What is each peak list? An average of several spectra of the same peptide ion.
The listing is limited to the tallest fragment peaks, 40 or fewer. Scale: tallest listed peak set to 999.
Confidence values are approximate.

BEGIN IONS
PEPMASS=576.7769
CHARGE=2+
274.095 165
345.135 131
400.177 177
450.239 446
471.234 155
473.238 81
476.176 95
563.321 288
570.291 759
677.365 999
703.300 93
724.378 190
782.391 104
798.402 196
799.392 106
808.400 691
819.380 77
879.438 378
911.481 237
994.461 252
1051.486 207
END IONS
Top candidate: TGDAMNLFQR
Confidence: secure, 99%
Theoretical neutral mass: 1151.5393 Da
Intensity explained: 64%
Backbone bonds with an ion: 7 of 9
Fragment matches: 677.365 y5, 808.400 y6, 450.239 y3, 879.438 y7, 563.321 y4, 994.461 y8, 1051.486 y9, 274.095 b3, 345.135 b4, 476.176 b5, 703.300 b7

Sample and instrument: The sample was prepared from Zea mays. Fragmentation technique: CID.